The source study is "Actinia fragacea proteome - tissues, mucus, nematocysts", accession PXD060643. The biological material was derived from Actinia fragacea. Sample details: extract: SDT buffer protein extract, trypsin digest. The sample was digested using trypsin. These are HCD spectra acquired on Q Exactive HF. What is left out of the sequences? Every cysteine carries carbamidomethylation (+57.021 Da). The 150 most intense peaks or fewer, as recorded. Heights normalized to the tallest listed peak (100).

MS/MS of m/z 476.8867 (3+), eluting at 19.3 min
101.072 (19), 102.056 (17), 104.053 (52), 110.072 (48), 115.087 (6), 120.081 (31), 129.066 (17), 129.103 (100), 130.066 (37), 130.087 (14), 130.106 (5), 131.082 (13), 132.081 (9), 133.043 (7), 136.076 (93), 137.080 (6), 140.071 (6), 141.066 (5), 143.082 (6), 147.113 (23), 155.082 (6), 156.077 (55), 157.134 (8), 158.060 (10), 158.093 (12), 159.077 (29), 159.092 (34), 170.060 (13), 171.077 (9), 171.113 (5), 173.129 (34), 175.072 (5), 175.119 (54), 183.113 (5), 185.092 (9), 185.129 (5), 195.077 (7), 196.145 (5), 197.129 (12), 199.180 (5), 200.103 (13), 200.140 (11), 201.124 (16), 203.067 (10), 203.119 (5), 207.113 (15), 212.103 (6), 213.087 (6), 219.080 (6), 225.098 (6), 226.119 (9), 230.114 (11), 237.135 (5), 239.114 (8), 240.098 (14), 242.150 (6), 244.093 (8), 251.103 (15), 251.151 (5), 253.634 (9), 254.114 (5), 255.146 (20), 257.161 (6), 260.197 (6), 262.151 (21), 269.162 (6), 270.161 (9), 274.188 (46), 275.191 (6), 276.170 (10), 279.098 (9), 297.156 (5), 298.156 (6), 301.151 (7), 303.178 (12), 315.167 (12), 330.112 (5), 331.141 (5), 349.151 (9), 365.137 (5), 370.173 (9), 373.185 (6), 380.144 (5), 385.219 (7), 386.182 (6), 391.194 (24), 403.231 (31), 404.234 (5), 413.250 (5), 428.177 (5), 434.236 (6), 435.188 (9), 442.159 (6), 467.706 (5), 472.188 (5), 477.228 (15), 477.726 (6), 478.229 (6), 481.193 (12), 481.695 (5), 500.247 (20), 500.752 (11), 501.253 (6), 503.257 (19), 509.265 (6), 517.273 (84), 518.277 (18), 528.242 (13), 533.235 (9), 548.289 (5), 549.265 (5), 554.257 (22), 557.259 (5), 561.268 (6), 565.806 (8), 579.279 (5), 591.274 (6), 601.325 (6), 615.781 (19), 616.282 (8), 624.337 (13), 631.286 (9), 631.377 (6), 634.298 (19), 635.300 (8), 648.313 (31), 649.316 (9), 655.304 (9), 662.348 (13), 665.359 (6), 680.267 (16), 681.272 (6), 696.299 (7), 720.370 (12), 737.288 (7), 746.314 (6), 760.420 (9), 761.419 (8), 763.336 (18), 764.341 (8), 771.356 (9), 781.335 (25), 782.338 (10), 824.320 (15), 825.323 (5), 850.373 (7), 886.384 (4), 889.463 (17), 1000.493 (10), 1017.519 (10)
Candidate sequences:
#1 AKDYTSDMNEVR (very high, 99%)
Calculated mass: 1427.6351 Da
Precursor mass error: +2.2 ppm
Explained intensity: 32%
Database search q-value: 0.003
Protein match: Hemicentin-2-like (LOC116292694, A0A6P8HTE5)
Residues: 24-35
Cleavage: one end was not made by the enzyme
Stretches of unproven order: A1-K2, Y4-T5
Assignments: imm Y 136.076; y4 517.273; y1 175.119; imm M 104.053; y2 274.188; y5 648.313; y3 403.231; b7 781.335; y4-NH3 500.247; y4 isotope 518.277; y6 763.336; imm E 102.056; b3 315.167; y1-NH3 158.093; b2 200.140; b7 isotope 782.338; y5 isotope 649.316; y5-NH3 631.286; y6 isotope 764.341; y7 850.373; y3-H2O 385.219; imm Y isotope 137.080; y6-NH3 746.314; y4-NH3 isotope 501.253; y2 isotope 275.191; y2-NH3 257.161; b5-H2O 561.268; DYT internal 380.144; y3 isotope 404.234; y8-NH3²⁺ 467.706; b3-H2O 297.156; b2-NH3 183.113; b5 579.279